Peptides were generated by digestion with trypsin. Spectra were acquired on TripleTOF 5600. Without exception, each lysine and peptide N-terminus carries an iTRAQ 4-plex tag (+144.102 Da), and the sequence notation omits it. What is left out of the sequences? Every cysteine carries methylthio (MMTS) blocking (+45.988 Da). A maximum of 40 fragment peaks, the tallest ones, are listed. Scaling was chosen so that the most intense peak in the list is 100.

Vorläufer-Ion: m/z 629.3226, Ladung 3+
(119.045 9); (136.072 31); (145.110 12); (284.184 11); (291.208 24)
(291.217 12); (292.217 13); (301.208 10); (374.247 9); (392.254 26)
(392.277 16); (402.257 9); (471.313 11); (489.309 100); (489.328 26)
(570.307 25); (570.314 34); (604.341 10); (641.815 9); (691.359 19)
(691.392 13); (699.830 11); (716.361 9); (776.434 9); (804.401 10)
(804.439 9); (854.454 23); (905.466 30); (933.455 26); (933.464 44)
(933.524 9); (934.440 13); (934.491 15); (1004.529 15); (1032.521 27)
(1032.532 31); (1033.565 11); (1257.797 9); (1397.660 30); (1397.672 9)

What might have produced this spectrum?
RPGDYAEVYSDPTK
Certainty: near certain

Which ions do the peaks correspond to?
{"cleaved tag": 145.110, "y1": 291.217, "b1": 301.208, "y2-H2O": 374.247, "y3-H2O": 471.313, "y3": 489.309, "b4": 570.314, "y4": 604.341, "b10(2+)": 641.815, "b5-NH3": 716.361, "b6": 804.401, "y6": 854.454, "a7": 905.466, "b7": 933.455, "a8": 1004.529, "b8": 1032.521, "b11": 1397.660}